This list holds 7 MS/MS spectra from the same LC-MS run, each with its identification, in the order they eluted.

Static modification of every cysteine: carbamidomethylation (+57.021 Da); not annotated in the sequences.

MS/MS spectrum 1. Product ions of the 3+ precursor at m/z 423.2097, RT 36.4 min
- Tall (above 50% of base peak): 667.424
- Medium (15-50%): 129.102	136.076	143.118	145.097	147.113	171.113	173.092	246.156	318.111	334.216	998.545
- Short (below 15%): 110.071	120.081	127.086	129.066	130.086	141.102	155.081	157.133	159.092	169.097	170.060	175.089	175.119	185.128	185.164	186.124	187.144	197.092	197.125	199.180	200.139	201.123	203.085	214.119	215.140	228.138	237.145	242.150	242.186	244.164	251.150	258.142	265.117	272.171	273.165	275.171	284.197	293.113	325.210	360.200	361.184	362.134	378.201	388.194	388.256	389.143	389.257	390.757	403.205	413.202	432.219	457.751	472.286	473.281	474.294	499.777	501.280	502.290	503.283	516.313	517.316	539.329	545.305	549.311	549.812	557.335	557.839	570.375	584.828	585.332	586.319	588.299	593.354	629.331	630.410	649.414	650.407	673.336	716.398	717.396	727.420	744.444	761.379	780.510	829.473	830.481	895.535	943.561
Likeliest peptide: TLYESELADAR (0.90)
Interpreted peaks:
136.076 → immonium Y
175.119 → y1
187.144 → a2
215.140 → b2
246.156 → y2
361.184 → y3
378.201 → b3
432.219 → y4
545.305 → y5
761.379 → y7
Probably co-isolated: GRSSIAGLLLKPTNEK/4 at m/z 421.75, with y1 147.113, b4 388.194, b5 501.280, y5 588.299, y6 716.398, y7 829.473

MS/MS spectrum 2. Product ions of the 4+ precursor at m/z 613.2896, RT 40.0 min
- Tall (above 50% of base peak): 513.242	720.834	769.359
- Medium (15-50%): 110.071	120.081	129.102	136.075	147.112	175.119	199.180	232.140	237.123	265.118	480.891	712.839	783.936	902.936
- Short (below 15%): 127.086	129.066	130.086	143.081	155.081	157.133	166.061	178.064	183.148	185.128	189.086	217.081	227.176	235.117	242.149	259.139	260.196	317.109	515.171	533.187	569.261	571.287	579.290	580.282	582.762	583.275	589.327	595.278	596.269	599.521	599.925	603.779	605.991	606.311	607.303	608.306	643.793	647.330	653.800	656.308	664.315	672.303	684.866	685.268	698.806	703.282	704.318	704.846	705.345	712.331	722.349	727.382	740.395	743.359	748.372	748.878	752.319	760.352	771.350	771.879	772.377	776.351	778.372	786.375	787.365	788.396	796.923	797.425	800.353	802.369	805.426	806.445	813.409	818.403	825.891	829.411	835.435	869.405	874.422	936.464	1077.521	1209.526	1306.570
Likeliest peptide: TDSNDLGPLPPGWEERTHTDGR (0.99)
Interpreted peaks:
110.071 → immonium H
127.086 → GP-CO internal
155.081 → GP internal
175.119 → y1
189.086 → a2
217.081 → b2
232.140 → y2
317.109 → DSN internal
480.891 → y12+++
513.242 → y13+++
515.171 → b5-H2O
533.187 → b5
643.793 → y10++
672.303 → y11++
685.268 → b7-H2O
703.282 → b7
712.331 → y12-NH3++
712.839 → y12-NH3++ isotope
720.834 → y12++
760.352 → y13-H2O++
769.359 → y13++
800.353 → b8
825.891 → y14++
874.422 → y15++
902.936 → y16++

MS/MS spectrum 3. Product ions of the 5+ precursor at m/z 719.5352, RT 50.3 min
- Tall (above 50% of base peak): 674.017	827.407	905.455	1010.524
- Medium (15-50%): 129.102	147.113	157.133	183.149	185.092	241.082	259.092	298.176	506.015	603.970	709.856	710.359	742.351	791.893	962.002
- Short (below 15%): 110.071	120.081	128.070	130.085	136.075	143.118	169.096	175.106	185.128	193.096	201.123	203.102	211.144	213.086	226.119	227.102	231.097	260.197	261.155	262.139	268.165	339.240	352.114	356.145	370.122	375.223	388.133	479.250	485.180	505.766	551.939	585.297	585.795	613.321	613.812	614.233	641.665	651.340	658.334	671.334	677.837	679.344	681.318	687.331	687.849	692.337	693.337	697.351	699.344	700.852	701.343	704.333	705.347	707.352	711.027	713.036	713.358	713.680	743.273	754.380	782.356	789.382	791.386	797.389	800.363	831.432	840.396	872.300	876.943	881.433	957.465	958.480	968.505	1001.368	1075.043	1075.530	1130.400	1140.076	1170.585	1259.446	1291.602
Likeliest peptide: TTIPEEEEEEEEEPIGVAVEEERFHQQGAPR (0.90)
Interpreted peaks:
110.071 → immonium H
120.081 → immonium F
169.096 → AP internal
175.106 → a2
183.149 → IP-CO internal
185.092 → b2-H2O
203.102 → b2
211.144 → IP internal
226.119 → GAP internal
227.102 → PE internal
231.097 → EE-CO internal
241.082 → EE-H2O internal
259.092 → EE internal
268.165 → PIG internal
298.176 → b3-H2O
356.145 → PEE internal
370.122 → EEE-H2O internal
388.133 → EEE internal
551.939 → y14+++
603.970 → y16+++
613.321 → y10++
614.233 → PEEEE internal
641.665 → y17+++
671.334 → b6
674.017 → y18+++
677.837 → y11++
742.351 → y12++
743.273 → PEEEEE internal
782.356 → b7-H2O
791.893 → y13++
800.363 → b7
827.407 → y14++
876.943 → y15++
905.455 → y16++
962.002 → y17++
1010.524 → y18++
1075.043 → y19++

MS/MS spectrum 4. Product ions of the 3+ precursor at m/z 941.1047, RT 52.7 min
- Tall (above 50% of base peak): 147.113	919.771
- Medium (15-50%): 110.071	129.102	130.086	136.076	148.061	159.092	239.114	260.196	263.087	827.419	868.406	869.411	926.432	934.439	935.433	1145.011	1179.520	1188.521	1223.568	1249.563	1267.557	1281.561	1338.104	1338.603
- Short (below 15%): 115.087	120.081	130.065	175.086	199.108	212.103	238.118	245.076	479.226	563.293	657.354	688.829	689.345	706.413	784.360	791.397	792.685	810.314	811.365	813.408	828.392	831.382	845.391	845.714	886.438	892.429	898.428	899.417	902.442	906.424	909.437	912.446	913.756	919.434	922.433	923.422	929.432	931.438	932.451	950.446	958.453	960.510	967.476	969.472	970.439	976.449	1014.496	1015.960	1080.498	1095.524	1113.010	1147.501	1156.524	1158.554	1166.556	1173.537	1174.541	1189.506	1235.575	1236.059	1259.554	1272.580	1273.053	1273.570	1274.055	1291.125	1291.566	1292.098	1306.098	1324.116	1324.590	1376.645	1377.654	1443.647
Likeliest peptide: LSESHRLHQFFRDM(+15.99)DDEESWIK (0.90)
Interpreted peaks:
110.071 → immonium H
120.081 → immonium F
129.102 → y1-H2O
130.086 → y1-NH3
147.113 → y1
159.092 → immonium W
260.196 → y2
791.397 → y6
827.419 → b13++
892.429 → b14-NH3++
906.424 → y7
919.771 → precursor-CH4SO+++
935.433 → precursor-NH3+++
958.453 → b15++
960.510 → b8
1015.960 → b16++
1080.498 → b17++
1145.011 → b18++
1179.520 → b19-H2O++
1188.521 → b19++
1273.053 → b20-NH3++
1281.561 → b20++
1338.104 → b21++
1338.603 → b21++ isotope

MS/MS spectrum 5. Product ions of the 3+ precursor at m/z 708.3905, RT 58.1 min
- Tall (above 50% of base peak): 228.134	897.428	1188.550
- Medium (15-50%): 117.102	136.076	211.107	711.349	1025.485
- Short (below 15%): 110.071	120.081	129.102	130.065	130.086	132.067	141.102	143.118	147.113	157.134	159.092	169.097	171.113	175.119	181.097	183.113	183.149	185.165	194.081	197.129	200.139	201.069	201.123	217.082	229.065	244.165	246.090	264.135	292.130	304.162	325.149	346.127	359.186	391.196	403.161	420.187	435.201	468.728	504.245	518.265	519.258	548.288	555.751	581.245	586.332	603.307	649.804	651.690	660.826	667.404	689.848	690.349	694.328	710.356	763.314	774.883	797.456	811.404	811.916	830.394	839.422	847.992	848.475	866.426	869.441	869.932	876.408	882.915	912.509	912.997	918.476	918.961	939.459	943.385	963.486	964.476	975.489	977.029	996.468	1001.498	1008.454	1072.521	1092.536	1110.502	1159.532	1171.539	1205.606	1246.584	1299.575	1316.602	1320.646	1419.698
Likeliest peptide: GLEETVSRELQTLHNLRK (0.90)
Interpreted peaks:
110.071 → immonium H
129.102 → y1-H2O
130.086 → y1-NH3
143.118 → a2
147.113 → y1
171.113 → b2
200.139 → y3-NH3++
651.690 → y16+++
667.404 → y5
797.456 → y13++
847.992 → y14++
912.509 → y15++
977.029 → y16++
1001.498 → b9
Probably co-isolated: VQYQWYLMER/2 at m/z 708.34, with y1 175.119, b2 228.134, y2 304.162, b3 391.196, y3 435.201, b4 519.258, y4 548.288, y5 711.349, y6 897.428, y7 1025.485, y8 1188.550, y9 1316.602

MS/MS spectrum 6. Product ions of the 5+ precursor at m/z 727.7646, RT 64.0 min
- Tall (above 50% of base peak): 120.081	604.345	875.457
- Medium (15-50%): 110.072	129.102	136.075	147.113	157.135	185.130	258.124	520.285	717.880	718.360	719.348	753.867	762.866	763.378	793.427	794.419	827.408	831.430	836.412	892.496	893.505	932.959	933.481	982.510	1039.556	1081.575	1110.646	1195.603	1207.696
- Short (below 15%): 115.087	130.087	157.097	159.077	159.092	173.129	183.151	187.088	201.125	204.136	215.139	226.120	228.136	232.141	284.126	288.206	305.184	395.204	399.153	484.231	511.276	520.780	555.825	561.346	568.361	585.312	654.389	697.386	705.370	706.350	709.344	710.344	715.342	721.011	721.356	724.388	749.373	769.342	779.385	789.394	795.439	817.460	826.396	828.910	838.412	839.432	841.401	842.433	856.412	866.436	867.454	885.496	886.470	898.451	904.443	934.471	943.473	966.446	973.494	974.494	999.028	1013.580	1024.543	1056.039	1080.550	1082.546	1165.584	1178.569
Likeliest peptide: RKPSVPDTASPADDSFVDPGERLYDLNMPAFVK (0.90)
Interpreted peaks:
120.081 → immonium F
129.102 → y1-H2O
130.087 → y1-NH3
136.075 → immonium Y
147.113 → y1
284.126 → PAD internal
395.204 → y7-NH3++
399.153 → PADD internal
511.276 → b10-H2O++
520.285 → b10++
561.346 → y5
568.361 → b5
710.344 → b14-H2O++
719.348 → b14++
753.867 → b15-H2O++
762.866 → b15++
789.394 → y7-NH3
827.408 → b16-H2O++
836.412 → b16++
866.436 → y15-H2O++
875.457 → y15++
932.959 → y16++
973.494 → y17-H2O++
982.510 → y17++
1039.556 → b10
1056.039 → y18++

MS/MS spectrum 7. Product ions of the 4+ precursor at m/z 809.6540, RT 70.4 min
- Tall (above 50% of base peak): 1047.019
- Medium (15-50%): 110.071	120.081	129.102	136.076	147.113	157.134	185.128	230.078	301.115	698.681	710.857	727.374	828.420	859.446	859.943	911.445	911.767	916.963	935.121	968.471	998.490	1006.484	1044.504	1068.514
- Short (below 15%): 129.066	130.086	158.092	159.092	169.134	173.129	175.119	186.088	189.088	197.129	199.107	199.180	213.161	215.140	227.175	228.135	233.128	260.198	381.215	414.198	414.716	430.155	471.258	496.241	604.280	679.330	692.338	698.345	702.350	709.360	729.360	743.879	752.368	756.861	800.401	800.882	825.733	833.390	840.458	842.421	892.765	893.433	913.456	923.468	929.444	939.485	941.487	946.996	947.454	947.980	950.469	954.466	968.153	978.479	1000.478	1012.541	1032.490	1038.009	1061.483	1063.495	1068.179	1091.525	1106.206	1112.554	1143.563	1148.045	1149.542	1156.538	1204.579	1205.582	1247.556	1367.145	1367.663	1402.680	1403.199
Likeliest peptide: WVDTQVVLAMPYDTPVPGYRNNVVNTMR (0.90)
Interpreted peaks:
136.076 → immonium Y
158.092 → y1-NH3
159.092 → immonium W
175.119 → y1
698.345 → y18+++
698.681 → y18+++ isotope
702.350 → y6-NH3
710.857 → y12++
729.360 → b6
800.401 → y14-NH3++
828.420 → b7
859.446 → y15++
859.943 → y15++ isotope
916.963 → y16++
929.444 → y8-H2O
947.454 → y8
998.490 → y17++
1012.541 → b9
1038.009 → y18-H2O++
1047.019 → y18++
1112.554 → y19++
1148.045 → y20++
1204.579 → y21++
1402.680 → y12-H2O
Probably co-isolated: ALINADELANDVAGAEALLDRHQEHKGEIDAHEDSFK/5 at m/z 809.20, with y1 147.113, b2 185.128, y3 381.215, y4 496.241, y9 1061.483, y11 1247.556

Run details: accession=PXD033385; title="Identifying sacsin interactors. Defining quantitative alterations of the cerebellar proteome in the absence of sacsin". Species in the dataset: Homo sapiens and Mus musculus. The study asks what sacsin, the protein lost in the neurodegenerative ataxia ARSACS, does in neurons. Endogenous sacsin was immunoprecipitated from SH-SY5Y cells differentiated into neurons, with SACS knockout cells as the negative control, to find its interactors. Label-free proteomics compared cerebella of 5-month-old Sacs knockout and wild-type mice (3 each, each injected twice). The sample: strain: C57BL/6; material: cerebellum; genotype: wild type; extract: whole tissue lysate (8 M urea); method: Orbitrap Exploris 480. Enzyme: trypsin. The peptide ions were fragmented by HCD.